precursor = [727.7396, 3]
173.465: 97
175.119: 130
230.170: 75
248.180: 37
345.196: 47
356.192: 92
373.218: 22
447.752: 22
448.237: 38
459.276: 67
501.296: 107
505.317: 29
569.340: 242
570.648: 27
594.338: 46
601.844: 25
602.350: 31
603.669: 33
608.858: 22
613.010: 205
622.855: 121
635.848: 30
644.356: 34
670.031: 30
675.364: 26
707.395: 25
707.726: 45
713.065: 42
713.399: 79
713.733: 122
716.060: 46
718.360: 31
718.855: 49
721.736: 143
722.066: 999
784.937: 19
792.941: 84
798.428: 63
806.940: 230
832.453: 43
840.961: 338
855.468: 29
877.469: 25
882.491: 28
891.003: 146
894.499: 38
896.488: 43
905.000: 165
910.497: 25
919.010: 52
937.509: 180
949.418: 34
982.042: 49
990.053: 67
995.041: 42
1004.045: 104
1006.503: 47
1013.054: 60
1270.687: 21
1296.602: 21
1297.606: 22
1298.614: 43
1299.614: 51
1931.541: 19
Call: [TMT6plex]-DRPPAQPPRPAAEPVPTR
ID confidence: probable
Other possibilities: nothing close
Formula: C93[13C]4H158N29[15N]O27
Intensity explained: 69%
Backbone bonds with an ion: 8 of 17
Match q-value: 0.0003
Taxon: Chaetomium thermophilum
Precursor neutral mass: 2180.197 Da
Order taken from the database: P3-Q6, P7-R9, P10-E13, P16-T17
Identified fragments: y1 at 175.119, whole tag at 230.170, b1 at 345.196, y3-NH3 at 356.192, y3 at 373.218, b6²⁺ at 447.752, b2 at 501.296, y5 at 569.340, y17³⁺ at 613.010, b9²⁺ at 622.855, y12-NH3²⁺ at 635.848, y12²⁺ at 644.356, precursor-H2O³⁺ at 721.736, precursor-NH3³⁺ at 722.066, b13-NH3²⁺ at 798.428, b13²⁺ at 806.940, y16-NH3²⁺ at 832.453, y16²⁺ at 840.961, b14²⁺ at 855.468, b6-NH3 at 877.469, b6 at 894.499, b15-NH3²⁺ at 896.488, b15²⁺ at 905.000, y17-NH3²⁺ at 910.497, y17²⁺ at 919.010, y9 at 937.509, b17-H2O²⁺ at 995.041, b17²⁺ at 1004.045, y12-NH3 at 1270.687

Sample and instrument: The specimen is from Thermochaetoides thermophila. Digestion: trypsin. Acquired on Q Exactive Plus with HCD.